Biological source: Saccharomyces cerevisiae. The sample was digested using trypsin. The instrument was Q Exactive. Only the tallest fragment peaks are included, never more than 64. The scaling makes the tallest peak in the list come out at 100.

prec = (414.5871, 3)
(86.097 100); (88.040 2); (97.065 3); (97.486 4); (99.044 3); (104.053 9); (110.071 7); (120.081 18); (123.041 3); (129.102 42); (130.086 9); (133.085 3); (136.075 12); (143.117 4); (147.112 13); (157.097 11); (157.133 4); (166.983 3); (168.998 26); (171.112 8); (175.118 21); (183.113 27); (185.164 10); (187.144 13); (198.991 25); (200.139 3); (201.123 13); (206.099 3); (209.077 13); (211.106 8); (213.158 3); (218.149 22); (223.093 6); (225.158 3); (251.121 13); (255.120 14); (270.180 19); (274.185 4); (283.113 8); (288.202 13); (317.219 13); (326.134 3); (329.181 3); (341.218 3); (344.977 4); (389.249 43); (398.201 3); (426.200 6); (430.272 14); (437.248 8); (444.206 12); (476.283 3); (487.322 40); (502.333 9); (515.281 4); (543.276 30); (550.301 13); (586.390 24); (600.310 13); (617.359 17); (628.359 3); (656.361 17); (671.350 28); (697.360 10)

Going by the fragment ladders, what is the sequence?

The uncharged mass of the precursor at m/z 414.5871 (3+) is 1240.739 Da.

y ions in order from the C-terminus, measured from water plus a proton (19.018):
y1 147.112: +128.094 = K
y2 218.149: +71.037 = A
y3 317.219: +99.070 = V
y5 487.322: +170.103 = a mass that would fit A + V, or G + L/I
y6 586.390: +99.068 = V
From the last y ion up to MH+: 655.36 = residues left unassigned

Start at 1.007 (a proton) and follow the b series from the N-terminus:
b2 200.139: +199.132 = a mass that would fit A + K
b3 329.181: +129.042 = E
b4 444.206: +115.025 = D
b5 543.276: +99.070 = V
b6 656.361: +113.085 = L/I

Putting the steps together: [199.132 Da]EDVLV[170.103 Da]VAK. This is not a full sequence. L is written for L/I.

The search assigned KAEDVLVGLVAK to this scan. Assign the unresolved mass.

- KA: calculated 199.132, observed 199.132
- GL: calculated 170.106, observed 170.103
The peptide's calculated mass is 1240.739 Da.

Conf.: high
Marked peaks:
86.097	imm. L/I
129.102	y_1-H2O
487.322	y_5
543.276	b_5
183.113	b_2-NH3
586.390	y_6
218.149	y_2
270.180	int LVG
656.361	b_6
317.219	y_3
147.112	y_1
201.123	y_2-NH3
444.206	b_4
130.086	y_1-NH3
426.200	b_4-H2O
515.281	a_5
341.218	int GLVA
329.181	b_3
200.139	b_2
88.040	imm. D